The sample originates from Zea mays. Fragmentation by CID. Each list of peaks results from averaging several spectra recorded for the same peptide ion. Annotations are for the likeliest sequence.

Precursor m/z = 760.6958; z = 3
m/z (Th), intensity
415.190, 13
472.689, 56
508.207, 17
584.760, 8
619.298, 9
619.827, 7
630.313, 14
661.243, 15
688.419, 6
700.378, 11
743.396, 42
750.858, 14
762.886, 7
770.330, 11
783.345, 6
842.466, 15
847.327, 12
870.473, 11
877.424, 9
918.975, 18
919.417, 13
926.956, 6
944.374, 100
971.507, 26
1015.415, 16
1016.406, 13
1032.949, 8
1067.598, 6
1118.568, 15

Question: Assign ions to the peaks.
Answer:
661.243: y5
847.327: y6
944.374: y7
472.689: y7^2+
1015.415: y8
508.207: y8^2+
1032.949: y16^2+
630.313: b5
743.396: b6
842.466: b7
971.507: b8
1118.568: b9
415.190: internal DLW
1016.406: y8 M+1

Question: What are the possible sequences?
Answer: SKDLWIVEFFAPWC(cam)GHC(cam)K - 99%

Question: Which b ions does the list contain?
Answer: b5, b6, b7, b8 and b9.

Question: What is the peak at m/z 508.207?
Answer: m/z: 508.207 | Ion: y8^2+ | Description: the last 8 residues (APWCGHCK), charge 2+

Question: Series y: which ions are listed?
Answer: y5, y6, y7, y8 and y16.